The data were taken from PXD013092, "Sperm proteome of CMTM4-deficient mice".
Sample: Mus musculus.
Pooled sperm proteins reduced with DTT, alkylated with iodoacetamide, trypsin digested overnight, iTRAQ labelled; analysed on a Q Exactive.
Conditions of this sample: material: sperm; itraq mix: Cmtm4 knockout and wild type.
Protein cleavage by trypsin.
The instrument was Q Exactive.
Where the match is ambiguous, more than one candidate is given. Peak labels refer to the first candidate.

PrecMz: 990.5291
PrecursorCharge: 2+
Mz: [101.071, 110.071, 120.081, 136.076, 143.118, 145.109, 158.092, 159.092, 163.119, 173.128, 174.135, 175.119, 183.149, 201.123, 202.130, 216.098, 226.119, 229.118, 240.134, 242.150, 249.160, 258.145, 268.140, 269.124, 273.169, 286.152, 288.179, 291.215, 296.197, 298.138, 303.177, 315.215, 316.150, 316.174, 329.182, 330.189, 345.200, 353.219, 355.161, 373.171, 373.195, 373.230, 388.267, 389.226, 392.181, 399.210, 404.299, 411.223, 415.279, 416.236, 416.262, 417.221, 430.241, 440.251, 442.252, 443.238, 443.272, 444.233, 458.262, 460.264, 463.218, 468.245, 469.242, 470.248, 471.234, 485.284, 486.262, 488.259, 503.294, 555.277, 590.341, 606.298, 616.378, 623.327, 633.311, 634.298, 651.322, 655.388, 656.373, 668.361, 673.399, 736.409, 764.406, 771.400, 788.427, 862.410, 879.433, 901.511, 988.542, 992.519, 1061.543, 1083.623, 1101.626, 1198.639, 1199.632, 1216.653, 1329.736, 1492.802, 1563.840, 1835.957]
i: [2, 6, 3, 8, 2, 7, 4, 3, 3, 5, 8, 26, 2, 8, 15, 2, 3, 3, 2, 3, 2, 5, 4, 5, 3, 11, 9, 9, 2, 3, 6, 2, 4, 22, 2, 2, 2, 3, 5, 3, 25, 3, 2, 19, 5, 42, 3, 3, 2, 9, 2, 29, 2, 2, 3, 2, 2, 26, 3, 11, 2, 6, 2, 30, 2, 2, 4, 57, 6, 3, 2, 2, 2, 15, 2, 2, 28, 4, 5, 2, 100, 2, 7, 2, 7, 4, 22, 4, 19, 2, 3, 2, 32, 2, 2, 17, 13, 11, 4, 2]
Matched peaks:
- 101.07: imm(Q)
- 136.08: imm(Y)
- 145.11: whole tag
- 158.09: y1-NH3
- 173.13: internal IS-CO
- 174.14: a1
- 175.12: y1
- 201.12: internal IS
- 202.13: b1
- 216.10: internal NT
- 229.12: internal LD
- 240.13: internal GLS-H2O
- 242.15: internal IQ
- 258.15: internal GLS
- 286.15: y2-NH3
- 288.18: a2
- 298.14: internal DIS-H2O
- 303.18: y2
- 316.15: internal DIS
- 316.17: b2
- 329.18: internal SIQ
- 373.17: internal SLDG
- 389.23: a3
- 392.18: internal YLD
- 399.21: b3-H2O
- 416.26: y3
- 417.22: b3
- 442.25: y8-H2O++
- 460.26: a4
- 463.22: internal AYLD
- 470.25: b4-H2O
- 471.23: b4-NH3
- 485.28: y4-H2O
- 486.26: y4-NH3
- 488.26: b4
- 503.29: y4
- 616.38: y5
- 623.33: a5
- 633.31: b5-H2O
- 634.30: b5-NH3
- 651.32: b5
- 655.39: y6-H2O
- 656.37: y6-NH3
- 673.40: y6
- 736.41: a6
- 764.41: b6
- 771.40: y7-NH3
- 788.43: y7
- 862.41: b7-NH3
- 879.43: b7
- 901.51: y8
- 988.54: y9
- 992.52: b8
- 1061.54: b9-H2O
- 1083.62: y10-H2O
- 1101.63: y10
- 1198.64: y11-H2O
- 1199.63: y11-NH3
- 1216.65: y11
- 1329.74: y12
- 1492.80: y13
- 1563.84: y14
Proposed peptide: [+144.1021]-GNTAYLDISLDGLSIQR (high)
Modified residues: an iTRAQ 4-plex tag on the N-terminus | Theoretical neutral mass: 1979.0446 Da | Precursor error: -0.5 ppm | Share of listed intensity explained: 81% | Backbone bonds with an ion: 16 of 16 | Observed mass: 1979.044 Da